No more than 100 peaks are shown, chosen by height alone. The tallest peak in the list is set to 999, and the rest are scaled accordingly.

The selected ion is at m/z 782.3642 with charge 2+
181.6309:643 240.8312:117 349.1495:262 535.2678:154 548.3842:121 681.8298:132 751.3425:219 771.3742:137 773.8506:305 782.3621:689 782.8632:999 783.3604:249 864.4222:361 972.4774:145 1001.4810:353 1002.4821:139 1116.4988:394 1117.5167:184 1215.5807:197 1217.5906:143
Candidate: NSFVDHLSEWSSR (confident, 99%)
Mods: none; Calculated mass: 1562.7114 Da; Intensity explained: 75%; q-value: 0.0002; From protein: Probable intramembrane protease YKL100C (YKL100C, P34248); Organism: Saccharomyces cerevisiae; Cleavage: one end was not made by the enzyme
Fragment assignments:
- 349.1495: b3
- 535.2678: y4
- 681.8298: y11(2+)
- 751.3425: y6
- 773.8506: precursor-17(2+)
- 782.3621: precursor(2+)
- 782.8632: precursor(2+)+i
- 783.3604: precursor(2+)+2i
- 864.4222: y7
- 1001.4810: y8
- 1002.4821: y8+i
- 1116.4988: y9
- 1215.5807: y10

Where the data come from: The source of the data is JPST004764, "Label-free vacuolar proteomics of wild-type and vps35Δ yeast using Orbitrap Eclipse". The sample analysed here came from Saccharomyces cerevisiae. The sample: strain: BY4741; material: isolated vacuoles; genotype: vps35 deletion; time: stationary phase. Protease for the digest: trypsin. Fragment spectra were generated by HCD and measured on Orbitrap Eclipse.